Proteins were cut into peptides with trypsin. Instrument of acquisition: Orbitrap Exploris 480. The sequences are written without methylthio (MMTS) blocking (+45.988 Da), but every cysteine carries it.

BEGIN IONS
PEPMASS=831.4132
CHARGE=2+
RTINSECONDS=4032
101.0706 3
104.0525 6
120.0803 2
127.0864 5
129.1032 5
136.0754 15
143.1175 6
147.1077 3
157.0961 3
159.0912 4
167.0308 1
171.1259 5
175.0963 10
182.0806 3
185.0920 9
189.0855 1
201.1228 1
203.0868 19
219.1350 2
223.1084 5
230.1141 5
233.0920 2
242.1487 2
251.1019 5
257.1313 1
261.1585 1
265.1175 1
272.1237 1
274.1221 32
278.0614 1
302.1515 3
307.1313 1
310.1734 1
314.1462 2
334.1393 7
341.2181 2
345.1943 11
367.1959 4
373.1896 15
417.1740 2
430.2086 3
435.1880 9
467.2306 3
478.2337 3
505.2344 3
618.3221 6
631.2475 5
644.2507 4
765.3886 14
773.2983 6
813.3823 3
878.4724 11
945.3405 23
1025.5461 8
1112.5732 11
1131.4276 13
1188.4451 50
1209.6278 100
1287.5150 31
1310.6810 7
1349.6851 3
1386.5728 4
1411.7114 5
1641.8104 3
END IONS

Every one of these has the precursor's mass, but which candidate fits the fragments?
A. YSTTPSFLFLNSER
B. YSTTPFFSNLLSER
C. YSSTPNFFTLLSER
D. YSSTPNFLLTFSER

YSTTPSFLFLNSER, choice A. Matched b and y ions by option: 10 for A, 5 for B, 2 for C and 2 for D.

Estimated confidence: very high
Marked peaks:
mz,ion
120.0803,imm. F
136.0754,imm. Y
157.0961,internal PS-CO
185.0920,internal PS
189.0855,internal ST
223.1084,a2
233.0920,b2-H2O
251.1019,b2
261.1585,internal FL
334.1393,b3-H2O
373.1896,y3-H2O
435.1880,b4-H2O
505.2344,y4
618.3221,y5
765.3886,y6
878.4724,y7
1025.5461,y8
1112.5732,y9
1209.6278,y10
1310.6810,y11
1411.7114,y12